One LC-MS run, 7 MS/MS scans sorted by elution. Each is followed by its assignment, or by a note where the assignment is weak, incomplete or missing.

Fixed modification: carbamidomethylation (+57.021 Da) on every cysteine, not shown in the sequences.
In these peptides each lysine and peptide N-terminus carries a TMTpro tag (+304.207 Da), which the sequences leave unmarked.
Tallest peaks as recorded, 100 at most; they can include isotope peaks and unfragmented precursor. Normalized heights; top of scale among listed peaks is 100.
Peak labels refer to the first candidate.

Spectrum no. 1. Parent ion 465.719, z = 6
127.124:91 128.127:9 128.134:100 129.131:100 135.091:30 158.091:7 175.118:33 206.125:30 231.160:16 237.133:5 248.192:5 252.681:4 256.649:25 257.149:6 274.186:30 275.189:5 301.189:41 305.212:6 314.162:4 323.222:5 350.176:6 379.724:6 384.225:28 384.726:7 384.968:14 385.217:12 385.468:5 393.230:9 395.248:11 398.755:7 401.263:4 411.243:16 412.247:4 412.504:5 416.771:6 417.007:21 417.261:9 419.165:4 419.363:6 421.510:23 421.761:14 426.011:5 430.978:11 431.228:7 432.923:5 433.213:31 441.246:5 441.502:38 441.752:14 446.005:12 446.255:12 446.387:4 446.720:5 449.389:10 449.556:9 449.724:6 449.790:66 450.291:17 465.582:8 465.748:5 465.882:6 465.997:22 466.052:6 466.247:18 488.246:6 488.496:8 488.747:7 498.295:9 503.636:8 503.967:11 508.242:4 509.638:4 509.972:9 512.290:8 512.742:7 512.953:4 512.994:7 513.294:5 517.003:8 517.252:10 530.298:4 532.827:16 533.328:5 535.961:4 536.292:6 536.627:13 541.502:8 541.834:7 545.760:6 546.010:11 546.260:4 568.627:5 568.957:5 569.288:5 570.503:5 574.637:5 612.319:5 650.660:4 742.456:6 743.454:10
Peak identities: reporter at 129.131, reporter at 128.134, reporter at 127.124, y1 at 175.118, y3(2+) at 206.125, y2 at 274.186, y4(2+) at 256.649, y3 at 411.243, b1(2+) at 231.160, precursor-H3PO4(6+) at 449.389, reporter at 128.127, precursor-H3PO4(6+) M+1 at 449.556, y3-H2O at 393.230, y4 at 512.290, b4-NH3(2+) at 398.755, y1-NH3 at 158.091, y4(2+) M+1 at 257.149, whole tag at 305.212, precursor-H3PO4(6+) M+2 at 449.724, y2 M+1 at 275.189, b10(3+) at 512.953, y3 M+1 at 412.247, y5(2+) at 314.162
Interpretation: RVPRPPEREDS(+79.97)DNDDDTHVR (confidence 85%)
Intensity explained: 40%
Backbone bonds with an ion: 7 of 19
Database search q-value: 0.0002
Species: Homo sapiens
Observed mass: 2788.270 Da

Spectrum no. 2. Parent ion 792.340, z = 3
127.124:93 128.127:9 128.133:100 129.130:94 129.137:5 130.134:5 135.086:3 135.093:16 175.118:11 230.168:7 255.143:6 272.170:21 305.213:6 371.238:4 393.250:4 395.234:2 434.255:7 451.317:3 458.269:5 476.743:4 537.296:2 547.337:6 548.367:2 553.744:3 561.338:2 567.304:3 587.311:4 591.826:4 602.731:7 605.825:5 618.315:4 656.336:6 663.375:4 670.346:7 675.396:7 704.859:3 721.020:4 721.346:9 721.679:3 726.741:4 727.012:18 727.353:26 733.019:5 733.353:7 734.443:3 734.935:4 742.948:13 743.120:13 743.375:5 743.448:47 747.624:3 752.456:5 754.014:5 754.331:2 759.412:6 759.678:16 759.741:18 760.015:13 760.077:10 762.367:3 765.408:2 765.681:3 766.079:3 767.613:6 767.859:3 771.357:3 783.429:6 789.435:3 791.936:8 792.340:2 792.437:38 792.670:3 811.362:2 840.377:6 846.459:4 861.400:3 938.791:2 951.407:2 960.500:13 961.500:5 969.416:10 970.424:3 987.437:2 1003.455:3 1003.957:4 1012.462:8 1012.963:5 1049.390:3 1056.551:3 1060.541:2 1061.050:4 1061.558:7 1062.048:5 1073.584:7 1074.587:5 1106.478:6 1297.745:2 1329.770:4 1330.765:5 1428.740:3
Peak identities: reporter at 128.133, reporter at 129.130, reporter at 127.124, y2 at 272.170, precursor-H3PO4(3+) at 759.678, precursor-H3PO4(3+) M+1 at 760.015, b6 at 960.500, y1 at 175.118, reporter at 128.127, b1 at 434.255, b9(2+) at 670.346, b7 at 1073.584, b3 at 675.396, y10-H3PO4(2+) at 602.731, whole tag at 305.213, b2 at 547.337, y6-H3PO4 at 656.336, y2-NH3 at 255.143, reporter at 130.134, b8(2+) at 605.825, reporter at 129.137, y4 at 458.269, b6 M+1 at 961.500, b7 M+1 at 1074.587, y3 at 371.238, y5 at 587.311, b5 at 846.459, b11-H3PO4(2+) at 762.367, y7-H3PO4 at 771.357, b4 at 789.435, precursor(3+) M+1 at 792.670, b7-NH3 at 1056.551, b10-H3PO4(2+) at 704.859, precursor(3+) at 792.340, b11(2+) at 811.362
Interpretation: EIQNGNLHES(+79.97)DS(+79.97)ESVPR (confidence 99%)
Intensity explained: 53%
Backbone bonds with an ion: 15 of 16
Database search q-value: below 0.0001
Observed mass: 2373.998 Da

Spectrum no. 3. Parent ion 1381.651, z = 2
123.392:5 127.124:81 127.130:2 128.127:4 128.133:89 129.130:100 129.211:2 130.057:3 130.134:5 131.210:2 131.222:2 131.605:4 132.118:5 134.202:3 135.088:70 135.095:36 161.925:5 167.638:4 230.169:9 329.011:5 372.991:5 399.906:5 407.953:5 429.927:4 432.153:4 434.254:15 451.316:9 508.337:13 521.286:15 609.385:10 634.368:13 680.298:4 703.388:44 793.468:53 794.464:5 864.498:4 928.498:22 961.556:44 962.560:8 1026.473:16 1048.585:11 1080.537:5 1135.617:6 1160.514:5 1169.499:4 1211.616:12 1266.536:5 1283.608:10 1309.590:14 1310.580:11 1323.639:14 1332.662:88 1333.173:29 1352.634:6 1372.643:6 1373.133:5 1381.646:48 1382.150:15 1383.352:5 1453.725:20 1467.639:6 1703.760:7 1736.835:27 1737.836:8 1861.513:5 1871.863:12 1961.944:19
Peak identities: reporter at 129.130, reporter at 128.133, precursor-H3PO4(2+) at 1332.662, reporter at 127.124, y5 at 793.468, precursor(2+) at 1381.646, y7 at 961.556, b4-H3PO4 at 703.388, precursor-H3PO4(2+) M+1 at 1333.173, y15 at 1736.835, b6-H3PO4 at 928.498, y12 at 1453.725, y17 at 1961.944, b6 at 1026.473, precursor(2+) M+1 at 1382.150, b2 at 521.286, b1 at 434.254, b9 at 1309.590, b3 at 634.368, y2 at 508.337, b16-H3PO4 at 1871.863, b9-H3PO4 at 1211.616, y8 at 1048.585, y3 at 609.385, y1 at 451.316, y7 M+1 at 962.560, y15 M+1 at 1737.836, b14-H3PO4 at 1703.760, y9 at 1135.617, precursor-H2O(2+) at 1372.643, precursor-H2O(2+) M+1 at 1373.133, reporter at 130.134, y6 at 864.498, internal-CSSP at 432.153, reporter at 128.127, reporter at 127.130
Interpretation: ESIS(+79.97)PQPADSACSSPAPSTGK (confidence 99%)
Intensity explained: 77%
Backbone bonds with an ion: 14 of 20
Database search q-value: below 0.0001
Observed mass: 2761.287 Da

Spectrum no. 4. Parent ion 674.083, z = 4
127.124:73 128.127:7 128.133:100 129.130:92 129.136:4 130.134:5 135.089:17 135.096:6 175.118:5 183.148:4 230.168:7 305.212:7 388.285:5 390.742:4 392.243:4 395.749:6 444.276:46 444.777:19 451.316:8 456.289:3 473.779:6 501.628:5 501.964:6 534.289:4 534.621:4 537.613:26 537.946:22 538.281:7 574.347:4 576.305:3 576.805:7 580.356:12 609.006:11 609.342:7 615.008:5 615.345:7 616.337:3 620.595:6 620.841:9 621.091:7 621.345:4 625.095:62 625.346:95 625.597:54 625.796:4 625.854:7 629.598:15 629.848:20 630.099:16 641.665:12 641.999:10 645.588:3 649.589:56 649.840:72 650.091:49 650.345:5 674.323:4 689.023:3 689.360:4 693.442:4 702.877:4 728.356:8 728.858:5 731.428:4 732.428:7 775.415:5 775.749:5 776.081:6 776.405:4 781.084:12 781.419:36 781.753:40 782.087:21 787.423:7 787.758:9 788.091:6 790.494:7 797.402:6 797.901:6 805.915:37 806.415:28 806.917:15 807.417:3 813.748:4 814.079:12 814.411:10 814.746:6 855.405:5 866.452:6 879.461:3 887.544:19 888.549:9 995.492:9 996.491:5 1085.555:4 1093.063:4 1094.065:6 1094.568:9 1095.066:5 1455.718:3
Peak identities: reporter at 128.133, reporter at 129.130, reporter at 127.124, precursor-H3PO4(4+) M+1 at 649.840, precursor-H3PO4(4+) at 649.589, precursor-H3PO4(4+) M+2 at 650.091, y5(2+) at 444.276, y5 at 887.544, y5(2+) M+1 at 444.777, y2 at 580.356, y5 M+1 at 888.549, b6-H3PO4 at 995.492, y1 at 451.316, reporter at 128.127, whole tag at 305.212, y4 at 790.494, y4(2+) at 395.749, b5-H3PO4 at 866.452, b6-H3PO4 M+1 at 996.491, precursor-H3PO4(4+) M+3 at 650.345, reporter at 130.134, y3 at 693.442, y10(3+) M+1 at 534.621, reporter at 129.136, b9-H3PO4(2+) at 702.877, y10(3+) at 534.289, b3-H3PO4 at 574.347, b1 at 392.243
Interpretation: SLS(+79.97)YEEPRRHS(+79.97)PPIEK (confidence 95%) or S(+79.97)LSYEEPRRHS(+79.97)PPIEK (confidence 5%)
Intensity explained: 43%
Backbone bonds with an ion: 7 of 15
Species: Homo sapiens
Observed mass: 2692.303 Da

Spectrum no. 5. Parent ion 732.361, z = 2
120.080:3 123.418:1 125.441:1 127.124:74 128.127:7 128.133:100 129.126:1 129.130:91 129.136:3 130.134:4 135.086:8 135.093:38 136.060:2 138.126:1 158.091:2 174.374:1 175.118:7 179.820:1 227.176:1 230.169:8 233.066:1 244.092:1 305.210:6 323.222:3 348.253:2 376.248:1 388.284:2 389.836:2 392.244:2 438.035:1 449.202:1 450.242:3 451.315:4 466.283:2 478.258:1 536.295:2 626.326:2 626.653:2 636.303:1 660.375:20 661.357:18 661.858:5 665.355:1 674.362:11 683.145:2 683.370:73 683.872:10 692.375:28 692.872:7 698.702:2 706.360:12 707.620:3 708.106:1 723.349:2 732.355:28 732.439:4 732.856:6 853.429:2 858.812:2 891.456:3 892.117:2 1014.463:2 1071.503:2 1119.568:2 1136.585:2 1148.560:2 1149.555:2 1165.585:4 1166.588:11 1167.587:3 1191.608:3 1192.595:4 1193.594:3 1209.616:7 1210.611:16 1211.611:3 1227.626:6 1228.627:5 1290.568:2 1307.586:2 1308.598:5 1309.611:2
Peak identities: reporter at 128.133, reporter at 129.130, reporter at 127.124, precursor-H3PO4(2+) at 683.370, precursor(2+) at 732.355, y6 at 660.375, b5-H3PO4 at 706.360, precursor-H3PO4(2+) M+1 at 683.872, reporter at 128.127, y1 at 175.118, precursor(2+) M+1 at 732.856, whole tag at 305.210, reporter at 130.134, y4 at 450.242, b10-H3PO4 at 1191.608, imm(F) at 120.080, reporter at 129.136, y1-NH3 at 158.091, b3 at 536.295, precursor-H2O(2+) at 723.349, b1 at 392.244, b8 at 1071.503, b7 at 1014.463, reporter at 129.126
Interpretation: SGSTS(+79.97)PLGFAR (confidence 95%) or SGST(+79.97)SPLGFAR (confidence 5%)
Intensity explained: 64%
Backbone bonds with an ion: 6 of 10
Observed mass: 1462.707 Da

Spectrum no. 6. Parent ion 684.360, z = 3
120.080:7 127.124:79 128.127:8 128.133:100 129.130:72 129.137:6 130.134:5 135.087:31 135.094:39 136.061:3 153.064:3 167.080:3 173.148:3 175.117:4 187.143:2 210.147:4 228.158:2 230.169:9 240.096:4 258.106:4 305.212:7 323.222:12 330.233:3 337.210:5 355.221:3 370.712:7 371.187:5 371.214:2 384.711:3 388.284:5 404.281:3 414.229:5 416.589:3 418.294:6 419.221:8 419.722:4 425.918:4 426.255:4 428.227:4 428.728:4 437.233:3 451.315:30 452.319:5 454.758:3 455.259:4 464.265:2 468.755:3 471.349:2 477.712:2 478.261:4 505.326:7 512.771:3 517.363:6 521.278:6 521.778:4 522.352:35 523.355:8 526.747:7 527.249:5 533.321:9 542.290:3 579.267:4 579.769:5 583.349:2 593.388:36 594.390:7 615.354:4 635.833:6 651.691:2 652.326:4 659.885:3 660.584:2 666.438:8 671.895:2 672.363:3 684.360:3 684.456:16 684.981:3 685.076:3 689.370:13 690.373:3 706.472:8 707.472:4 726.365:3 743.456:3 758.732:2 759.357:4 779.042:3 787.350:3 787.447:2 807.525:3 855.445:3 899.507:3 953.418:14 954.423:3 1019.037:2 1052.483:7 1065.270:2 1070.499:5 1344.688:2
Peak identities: reporter at 128.133, reporter at 127.124, reporter at 129.130, y3 at 593.388, y2 at 522.352, y1 at 451.315, b6-H2O at 953.418, b4-H3PO4 at 689.370, b2 at 533.321, reporter at 128.127, y4 at 706.472, y2 M+1 at 523.355, y3 M+1 at 594.390, whole tag at 305.212, b7-H2O at 1052.483, a2 at 505.326, b1 at 418.294, reporter at 129.137, internal-PSVS at 371.187, y1 M+1 at 452.319, b7 at 1070.499, reporter at 130.134, y4 M+1 at 707.472, a4 at 759.357, b6-H2O M+1 at 954.423, precursor(3+) at 684.360, b4-H3PO4 M+1 at 690.373, y5 at 807.525, b4 at 787.350
Interpretation: LDSS(+79.97)PSVSSTLAAK (confidence 75%) or LDS(+79.97)SPSVSSTLAAK (confidence 20%)
Species: Homo sapiens
Observed mass: 2050.058 Da

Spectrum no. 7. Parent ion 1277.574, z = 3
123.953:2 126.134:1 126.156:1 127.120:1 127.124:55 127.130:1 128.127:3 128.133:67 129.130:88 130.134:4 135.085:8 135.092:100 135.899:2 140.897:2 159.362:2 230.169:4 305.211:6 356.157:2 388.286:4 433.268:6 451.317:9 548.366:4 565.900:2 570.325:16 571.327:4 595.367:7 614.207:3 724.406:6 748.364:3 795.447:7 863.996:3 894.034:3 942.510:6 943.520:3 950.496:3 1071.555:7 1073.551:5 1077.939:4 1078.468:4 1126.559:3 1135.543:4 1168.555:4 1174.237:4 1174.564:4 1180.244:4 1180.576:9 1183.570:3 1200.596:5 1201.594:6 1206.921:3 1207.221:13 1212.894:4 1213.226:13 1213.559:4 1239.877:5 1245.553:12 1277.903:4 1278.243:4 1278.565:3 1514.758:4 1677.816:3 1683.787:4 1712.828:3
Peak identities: reporter at 129.130, reporter at 128.133, reporter at 127.124, b2 at 570.325, y1 at 451.317, y5 at 795.447, y3 at 595.367, y7 at 1071.555, y6 at 942.510, y4 at 724.406, y8 M+1 at 1201.594, whole tag at 305.211, b1 at 433.268, y8 at 1200.596, reporter at 130.134, b2 M+1 at 571.327, y11 at 1514.758, reporter at 128.127, b6 at 950.496, y12 at 1677.816, y8-NH3 at 1183.570, y6 M+1 at 943.520, reporter at 127.120, reporter at 126.134, reporter at 127.130
Interpretation: QHPPADS(+79.97)SVTMEDMNEYSNIEEFAEGSK (confidence 50%) or QHPPADSS(+79.97)VTMEDMNEYSNIEEFAEGSK (confidence 30%) or QHPPADSSVT(+79.97)MEDMNEYSNIEEFAEGSK (confidence 10%)
Species: Homo sapiens
Observed mass: 3829.700 Da

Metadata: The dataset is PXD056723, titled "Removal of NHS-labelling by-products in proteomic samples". Organisms in this study: Homo sapiens and Bos taurus. Recorded for this sample: strain: Expi293; material: cell line tryptic peptides; treatment: pooled quench conditions; extract: phosphopeptide enriched (Zr IMAC); pooled channels: Tris, hydroxylamine, methylamine quench. Protease for the digest: trypsin. Acquired on Orbitrap Ascend with HCD.